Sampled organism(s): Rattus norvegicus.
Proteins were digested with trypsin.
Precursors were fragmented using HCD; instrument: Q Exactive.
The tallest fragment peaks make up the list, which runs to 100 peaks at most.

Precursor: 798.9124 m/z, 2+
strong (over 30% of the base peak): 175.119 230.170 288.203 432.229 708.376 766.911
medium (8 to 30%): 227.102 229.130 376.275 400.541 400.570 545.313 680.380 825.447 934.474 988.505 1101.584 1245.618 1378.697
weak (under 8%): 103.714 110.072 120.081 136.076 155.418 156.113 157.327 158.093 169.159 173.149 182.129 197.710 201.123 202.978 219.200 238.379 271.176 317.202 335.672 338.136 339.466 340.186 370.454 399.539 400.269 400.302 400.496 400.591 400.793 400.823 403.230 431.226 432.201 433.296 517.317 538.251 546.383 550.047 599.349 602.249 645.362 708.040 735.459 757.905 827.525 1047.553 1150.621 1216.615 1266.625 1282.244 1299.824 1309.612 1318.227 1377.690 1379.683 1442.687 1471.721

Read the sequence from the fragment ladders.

Converting the precursor at m/z 798.9124 (2+) to neutral mass gives 1595.810 Da.

y series read C-terminus first; origin at water plus a proton (19.018):
y1 175.119: +156.101 = R
y2 288.203: +113.084 = L/I
y3 403.230: +115.027 = D
Last y ion to whole peptide (MH+): 1193.59 = an open gap

b series, N-terminal residue first, counted from a proton (1.007):
b1 317.202: +316.195 = S with the terminal +229.16
b2 432.229: +115.027 = D
b3 545.313: +113.084 = L/I
b4 708.376: +163.063 = Y
b6 934.474: +226.098 = possibly E + P
b7 1047.553: +113.079 = L/I
b9 1309.612: +262.059 = possibly D + M(+15.99)
Spacing between the final b ion and MH+ minus water: 269.19 = possibly L/I + R

Across the two ladders, b 1047.553 to the complement of y 403.230: 147.04 = M(+15.99)

So far the sequence reads [TMT6plex]-SDLY(226.098 Da)LM[Oxidation]DLR, with masses in place of the unread parts. L stands for leucine or isoleucine, which have the same mass.

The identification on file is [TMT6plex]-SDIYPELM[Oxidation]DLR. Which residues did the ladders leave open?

- PE: calculated 226.095, observed 226.098
Calculated mass 1595.807 Da; observed 1595.810 Da.

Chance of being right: 0.99
Peak assignments: imm Y (136.076), y1-NH3+ (158.093), y1+ (175.119), int PE (227.102), cleaved tag (230.170), y2-NH3+ (271.176), y2+ (288.203), b1+ (317.202), int PEL (340.186), y3+ (403.230), b2+ (432.229), a3+ (517.317), b3+ (545.313), y5-CH4SO+ (599.349), int PELM[Oxidation]D (602.249), a4+ (680.380), b4+ (708.376), parent-CH4SO++ (766.911), y7-CH4SO+ (825.447), b6+ (934.474), y8-CH4SO+ (988.505), b7+ (1047.553), y10-CH4SO+ (1216.615), b9-CH4SO+ (1245.618), b9+ (1309.612)